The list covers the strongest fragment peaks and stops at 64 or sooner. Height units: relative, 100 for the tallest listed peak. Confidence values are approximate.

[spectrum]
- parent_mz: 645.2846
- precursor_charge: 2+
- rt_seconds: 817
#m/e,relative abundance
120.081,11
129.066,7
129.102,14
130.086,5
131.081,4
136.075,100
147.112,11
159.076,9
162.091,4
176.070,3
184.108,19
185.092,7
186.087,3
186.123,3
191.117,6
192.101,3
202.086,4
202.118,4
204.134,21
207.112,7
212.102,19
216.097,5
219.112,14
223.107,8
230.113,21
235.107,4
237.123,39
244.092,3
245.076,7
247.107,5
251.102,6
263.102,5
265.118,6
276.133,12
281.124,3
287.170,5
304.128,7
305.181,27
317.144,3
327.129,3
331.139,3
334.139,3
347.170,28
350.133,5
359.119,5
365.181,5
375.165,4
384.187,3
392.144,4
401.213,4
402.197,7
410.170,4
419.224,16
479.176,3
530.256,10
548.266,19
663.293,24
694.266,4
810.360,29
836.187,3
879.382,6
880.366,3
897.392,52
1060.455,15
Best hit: AGTYSFDENTGK
Est. probability: 0.99
Other contenders: -
Molecular formula: C55H80N14O22
Precursor error: -1.9 ppm
Source protein: Protein YceI (yceI, Q1Q1G0)
Protein positions: 5-16
Neutral mass: 1288.555 Da
Annotation:
| m/z | ion |
|---|---|
| 147.112 | y_1 +K |
| 204.134 | y_2 +G |
| 305.181 | y_3 +T |
| 419.224 | y_4 +N |
| 548.266 | y_5 +E |
| 663.293 | y_6 +D |
| 810.360 | y_7 +F |
| 897.392 | y_8 +S |
| 1060.455 | y_9 +Y |
| 129.066 | b_2 +AG |
| 230.113 | b_3 +T |
| 129.102 | y_1-H2O |
| 130.086 | y_1-NH3 |
| 186.123 | y_2-H2O |
| 287.170 | y_3-H2O |
| 401.213 | y_4-H2O |
| 402.197 | y_4-NH3 |
| 530.256 | y_5-H2O |
| 879.382 | y_8-H2O |
| 880.366 | y_8-NH3 |
| 212.102 | b_3-H2O |
| 375.165 | b_4-H2O |
| 202.118 | a_3 |
| 131.081 | GT-CO internal |
| 159.076 | GT internal |
| 207.112 | SF-CO internal |
| 216.097 | NT internal |
| 223.107 | YS-CO internal |
| 235.107 | SF internal |
| 237.123 | TY-CO internal |
| 244.092 | EN internal |
| 245.076 | DE internal |
| 247.107 | TY-H2O internal |
| 251.102 | YS internal |
| 263.102 | FD internal |
| 265.118 | TY internal |
| 350.133 | SFD internal |
| 359.119 | DEN internal |
| 392.144 | FDE internal |
| 479.176 | SFDE internal |
| 120.081 | immonium F |
| 136.075 | immonium Y |

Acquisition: Species in the dataset: Candidatus Kuenenia stuttgartensis and Candidatus Brocadia sapporoensis. Experimental condition: material: enrichment culture biomass. Enzyme: trypsin. MS/MS on Q Exactive, fragmentation by HCD.